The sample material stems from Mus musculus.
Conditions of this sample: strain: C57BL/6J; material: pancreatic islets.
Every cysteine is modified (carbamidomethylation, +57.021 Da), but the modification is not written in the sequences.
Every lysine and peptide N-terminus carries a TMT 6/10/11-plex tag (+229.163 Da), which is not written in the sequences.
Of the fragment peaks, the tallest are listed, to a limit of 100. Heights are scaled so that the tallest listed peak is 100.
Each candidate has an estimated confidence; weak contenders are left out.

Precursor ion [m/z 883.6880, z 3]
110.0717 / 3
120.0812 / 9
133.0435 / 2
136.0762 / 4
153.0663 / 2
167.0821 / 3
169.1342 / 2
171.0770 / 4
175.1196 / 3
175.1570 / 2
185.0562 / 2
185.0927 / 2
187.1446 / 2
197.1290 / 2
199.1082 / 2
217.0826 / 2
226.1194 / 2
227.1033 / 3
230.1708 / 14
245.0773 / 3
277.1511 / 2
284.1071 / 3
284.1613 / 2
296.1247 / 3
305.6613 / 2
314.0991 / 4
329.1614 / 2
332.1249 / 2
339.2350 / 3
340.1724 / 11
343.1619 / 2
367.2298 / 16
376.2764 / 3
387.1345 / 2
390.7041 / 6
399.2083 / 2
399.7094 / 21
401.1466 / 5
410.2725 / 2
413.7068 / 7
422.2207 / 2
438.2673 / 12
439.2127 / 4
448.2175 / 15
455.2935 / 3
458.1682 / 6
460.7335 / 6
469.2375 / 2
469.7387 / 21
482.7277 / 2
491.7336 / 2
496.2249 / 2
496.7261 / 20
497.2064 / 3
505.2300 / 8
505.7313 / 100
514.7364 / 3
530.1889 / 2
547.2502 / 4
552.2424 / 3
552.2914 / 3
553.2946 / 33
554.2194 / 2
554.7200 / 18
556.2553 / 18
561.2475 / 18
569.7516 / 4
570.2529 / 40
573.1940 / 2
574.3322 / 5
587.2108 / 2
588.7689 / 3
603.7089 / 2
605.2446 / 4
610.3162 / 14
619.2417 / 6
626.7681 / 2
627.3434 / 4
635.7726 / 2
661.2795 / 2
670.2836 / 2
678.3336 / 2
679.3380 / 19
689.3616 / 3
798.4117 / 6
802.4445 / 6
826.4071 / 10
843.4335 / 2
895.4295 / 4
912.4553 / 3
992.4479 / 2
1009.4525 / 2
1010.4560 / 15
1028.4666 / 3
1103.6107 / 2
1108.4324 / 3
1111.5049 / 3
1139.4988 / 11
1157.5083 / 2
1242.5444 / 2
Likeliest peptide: HADGS[+79.9663]FS[+79.9663]DEMS[+79.9663]TILDNLATR
Est. probability: 0.60
Next best: HADGS[+79.9663]FS[+79.9663]DEMST[+79.9663]ILDNLATR 0.35
Source protein: Pro-glucagon (Gcg, P55095) | Protein positions: 146-165 | Species: Mus musculus
What each peak is for the first candidate:
175.1196,y1
574.3322,y5
689.3616,y6
802.4445,y7
367.2298,b1
438.2673,b2
553.2946,b3
277.1511,b3^2
610.3162,b4
305.6613,b4^2
603.7089,b8^2
679.3380,b5-H3PO4
340.1724,b5-H3PO4^2
826.4071,b6-H3PO4
413.7068,b6-H3PO4^2
497.2064,b7-H3PO4^2
1108.4324,b8-H3PO4
554.7200,b8-H3PO4^2
619.2417,b9-H3PO4^2
339.2350,a1
410.2725,a2
343.1619,internal LDN
110.0717,Imm-H
120.0812,Imm-F
230.1708,intact tag